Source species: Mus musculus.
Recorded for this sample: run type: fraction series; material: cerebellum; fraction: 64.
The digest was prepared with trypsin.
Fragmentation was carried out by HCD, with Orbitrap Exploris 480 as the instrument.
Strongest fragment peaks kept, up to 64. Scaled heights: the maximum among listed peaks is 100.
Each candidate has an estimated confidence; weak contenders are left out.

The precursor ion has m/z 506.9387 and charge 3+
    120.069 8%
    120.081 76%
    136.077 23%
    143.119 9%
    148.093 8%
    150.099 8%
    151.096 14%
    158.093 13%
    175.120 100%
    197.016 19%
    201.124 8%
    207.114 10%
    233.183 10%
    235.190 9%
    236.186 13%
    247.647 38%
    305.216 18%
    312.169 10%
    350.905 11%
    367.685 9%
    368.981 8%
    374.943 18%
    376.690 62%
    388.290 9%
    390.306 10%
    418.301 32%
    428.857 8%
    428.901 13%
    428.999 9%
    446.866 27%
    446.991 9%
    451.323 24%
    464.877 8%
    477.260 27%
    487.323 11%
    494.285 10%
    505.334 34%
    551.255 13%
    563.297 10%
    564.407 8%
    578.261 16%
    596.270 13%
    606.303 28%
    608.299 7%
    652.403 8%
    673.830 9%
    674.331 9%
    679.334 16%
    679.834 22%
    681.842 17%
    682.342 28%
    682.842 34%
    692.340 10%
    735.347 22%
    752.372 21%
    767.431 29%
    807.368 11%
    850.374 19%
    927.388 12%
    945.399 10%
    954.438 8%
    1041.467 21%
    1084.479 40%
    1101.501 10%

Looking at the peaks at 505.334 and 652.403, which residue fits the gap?
Gap: 147.069 | Match: phenylalanine (F) | Residue mass: 147.068

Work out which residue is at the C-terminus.
It is arginine (R).

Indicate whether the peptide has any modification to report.
Yes, modified as follows: a TMTpro tag on the N-terminus.

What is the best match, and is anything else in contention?
[TMTpro]-LSFDEEYRR
Probability correct: 0.99

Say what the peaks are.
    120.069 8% unassigned
    120.081 76% immonium F
    136.077 23% immonium Y
    143.119 9% unassigned
    148.093 8% unassigned
    150.099 8% unassigned
    151.096 14% unassigned
    158.093 13% y1-NH3
    175.120 100% y1
    197.016 19% unassigned
    201.124 8% unassigned
    207.114 10% unassigned
    233.183 10% unassigned
    235.190 9% unassigned
    236.186 13% unassigned
    247.647 38% y3^2
    305.216 18% tag ion
    312.169 10% y4^2
    350.905 11% unassigned
    367.685 9% y5-H2O^2
    368.981 8% unassigned
    374.943 18% unassigned
    376.690 62% y5^2
    388.290 9% unassigned
    390.306 10% a1
    418.301 32% b1
    428.857 8% unassigned
    428.901 13% unassigned
    428.999 9% unassigned
    446.866 27% unassigned
    446.991 9% unassigned
    451.323 24% unassigned
    464.877 8% unassigned
    477.260 27% y3-NH3
    487.323 11% b2-H2O
    494.285 10% y3
    505.334 34% b2
    551.255 13% y8^2
    563.297 10% unassigned
    564.407 8% unassigned
    578.261 16% internal-EEYR
    596.270 13% unassigned
    606.303 28% y4-NH3
    608.299 7% unassigned
    652.403 8% b3
    673.830 9% unassigned
    674.331 9% unassigned
    679.334 16% unassigned
    679.834 22% unassigned
    681.842 17% unassigned
    682.342 28% unassigned
    682.842 34% unassigned
    692.340 10% unassigned
    735.347 22% y5-NH3
    752.372 21% y5
    767.431 29% b4
    807.368 11% unassigned
    850.374 19% y6-NH3
    927.388 12% unassigned
    945.399 10% unassigned
    954.438 8% unassigned
    1041.467 21% unassigned
    1084.479 40% y8-NH3
    1101.501 10% y8

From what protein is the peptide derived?
Adenomatous polyposis coli protein 2 (Apc2, Q9Z1K7), residues 414 to 422.

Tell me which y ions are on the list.
y1, y3, y4, y5 and y8.